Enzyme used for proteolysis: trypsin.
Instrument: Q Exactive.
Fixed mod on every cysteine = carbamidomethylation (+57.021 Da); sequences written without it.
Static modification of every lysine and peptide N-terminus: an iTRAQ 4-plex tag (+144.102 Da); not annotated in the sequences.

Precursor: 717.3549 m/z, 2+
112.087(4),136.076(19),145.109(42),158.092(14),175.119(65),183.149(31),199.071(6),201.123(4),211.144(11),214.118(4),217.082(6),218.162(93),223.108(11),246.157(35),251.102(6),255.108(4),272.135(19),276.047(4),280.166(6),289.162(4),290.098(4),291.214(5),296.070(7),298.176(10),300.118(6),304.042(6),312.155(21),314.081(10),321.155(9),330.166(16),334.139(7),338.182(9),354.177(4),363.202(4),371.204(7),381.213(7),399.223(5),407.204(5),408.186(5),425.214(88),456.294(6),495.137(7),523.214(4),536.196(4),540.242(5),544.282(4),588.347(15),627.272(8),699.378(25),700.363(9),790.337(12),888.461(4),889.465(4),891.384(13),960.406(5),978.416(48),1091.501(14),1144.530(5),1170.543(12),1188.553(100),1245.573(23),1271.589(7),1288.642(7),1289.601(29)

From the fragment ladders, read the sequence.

In neutral form, the 2+ precursor at m/z 717.3549 has a mass of 1432.695 Da.

For the y series, read from the C-terminus and start from water plus a proton (19.018):
y1 175.119: +156.101 = R
y2 338.182: +163.063 = Y
y3 425.214: +87.032 = S
y4 540.242: +115.028 = D
y5 627.272: +87.030 = S
y6 790.337: +163.065 = Y
y7 891.384: +101.047 = T
y8 978.416: +87.032 = S
y9 1091.501: +113.085 = L/I
y10 1188.553: +97.052 = P
From the final y ion to the full peptide (MH+): 245.15 = T with the terminal +144.10

b ladder (N-terminus first), start = proton (1.007):
b1 246.157: +245.150 = T with the terminal +144.10
b3 456.294: +210.137 = a gap, perhaps L/I + P

The matched peptide reads TPISTYSDSYR and has a calculated mass of 1432.696 Da. The masses do not tell L from I, so that choice is not read from the ladders.

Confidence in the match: secure, 99%
Peak labels:
  112.09 Imm-R-NH3
  136.08 Imm-Y
  145.11 cleaved tag
  158.09 y1-NH3
  175.12 y1
  183.15 int. PI-CO
  201.12 int. IS
  211.14 int. PI
  218.16 a1
  223.11 int. YS-CO
  246.16 b1
  251.10 int. YS
  280.17 int. PIS-H2O
  290.10 int. SDS
  298.18 int. PIS
  321.16 y2-NH3
  338.18 y2
  399.22 int. PIST
  407.20 y3-H2O
  408.19 y3-NH3
  425.21 y3
  456.29 b3
  523.21 y4-NH3
  540.24 y4
  627.27 y5
  790.34 y6
  891.38 y7
  960.41 y8-H2O
  978.42 y8
  1091.50 y9
  1170.54 y10-H2O
  1188.55 y10